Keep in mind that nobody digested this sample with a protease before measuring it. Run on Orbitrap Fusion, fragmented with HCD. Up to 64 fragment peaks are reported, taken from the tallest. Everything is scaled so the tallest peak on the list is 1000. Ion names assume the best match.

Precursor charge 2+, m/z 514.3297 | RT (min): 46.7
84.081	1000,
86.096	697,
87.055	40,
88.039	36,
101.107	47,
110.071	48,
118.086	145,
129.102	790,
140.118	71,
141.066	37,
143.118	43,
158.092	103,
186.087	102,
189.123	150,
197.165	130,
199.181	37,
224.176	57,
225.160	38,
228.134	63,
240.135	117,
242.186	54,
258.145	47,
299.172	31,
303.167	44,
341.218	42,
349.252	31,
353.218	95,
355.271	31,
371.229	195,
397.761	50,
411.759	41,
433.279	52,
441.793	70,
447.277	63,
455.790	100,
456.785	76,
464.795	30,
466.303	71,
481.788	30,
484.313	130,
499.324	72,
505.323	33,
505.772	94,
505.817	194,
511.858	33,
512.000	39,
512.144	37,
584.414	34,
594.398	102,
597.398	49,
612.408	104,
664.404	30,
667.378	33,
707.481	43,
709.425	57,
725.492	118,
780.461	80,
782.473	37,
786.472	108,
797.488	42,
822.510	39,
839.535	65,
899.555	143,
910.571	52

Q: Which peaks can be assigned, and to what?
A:
y1+: 118.086
y2+: 189.123
y3+: 303.167
y7+: 786.472
y8+: 899.555
b2+: 242.186
b3+: 371.229
b4+: 499.324
b5+: 612.408
b6+: 725.492
b7+: 839.535
b8+: 910.571
b8++: 455.790
b2-H2O+: 224.176
b2-NH3+: 225.160
b3-H2O+: 353.218
b5-H2O+: 594.398
b6-H2O+: 707.481
b7-NH3+: 822.510
b7-NH3++: 411.759
b8-NH3++: 447.277
a1+: 101.107
a5+: 584.414
p-H2O++: 505.323
p-NH3++: 505.817
internal-NA-CO: 158.092
internal-NA: 186.087
internal-IN: 228.134
internal-EK-H2O: 240.135
internal-EK: 258.145
internal-INA: 299.172
internal-IIN: 341.218
internal-KII: 355.271
internal-LEKI: 484.313
imm. K-NH3: 84.081
imm. L/I: 86.096
imm. N: 87.055

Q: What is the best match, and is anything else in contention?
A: KLEKIINAV
How sure: 99%